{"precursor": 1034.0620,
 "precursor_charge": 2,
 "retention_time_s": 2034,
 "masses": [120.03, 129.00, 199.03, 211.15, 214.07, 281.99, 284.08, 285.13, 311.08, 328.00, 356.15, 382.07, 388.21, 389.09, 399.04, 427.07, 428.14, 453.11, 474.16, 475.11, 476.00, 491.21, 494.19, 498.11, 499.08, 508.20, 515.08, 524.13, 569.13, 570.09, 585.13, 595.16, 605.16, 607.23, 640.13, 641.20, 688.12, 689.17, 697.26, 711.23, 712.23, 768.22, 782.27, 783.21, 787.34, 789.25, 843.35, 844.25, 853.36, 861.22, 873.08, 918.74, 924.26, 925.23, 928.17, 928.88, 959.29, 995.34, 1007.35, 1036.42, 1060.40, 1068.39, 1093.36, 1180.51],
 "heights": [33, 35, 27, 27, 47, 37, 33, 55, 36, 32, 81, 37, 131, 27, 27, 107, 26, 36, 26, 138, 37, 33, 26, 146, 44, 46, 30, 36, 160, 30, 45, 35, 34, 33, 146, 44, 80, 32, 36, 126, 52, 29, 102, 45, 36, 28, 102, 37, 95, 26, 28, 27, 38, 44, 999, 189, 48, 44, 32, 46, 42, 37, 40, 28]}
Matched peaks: 688.12 [y6], 787.34 [y7], 959.29 [y9], 1060.40 [y10], 928.17 [y18²⁺], 494.19 [b5], 356.15 [y3-NH3], 689.17 [y6 M+1]
Peptide: VLPPSLLSSLTGDVPSMTPR
Estimated confidence: 0.90
Modifications: none | Cleavages seen: 6 of 19 | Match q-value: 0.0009 | Taxon: Drosophila melanogaster

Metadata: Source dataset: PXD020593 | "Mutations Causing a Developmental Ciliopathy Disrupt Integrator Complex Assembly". The study's record names Drosophila melanogaster and Homo sapiens. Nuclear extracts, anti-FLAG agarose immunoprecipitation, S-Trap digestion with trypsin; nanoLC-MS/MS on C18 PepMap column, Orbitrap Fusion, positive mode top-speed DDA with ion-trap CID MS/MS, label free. Conditions of this sample: strain: S2. Proteolysis: trypsin. Mass spectrometer: Orbitrap Fusion. Low-resolution MS/MS; allow 0.5 m/z on fragment masses.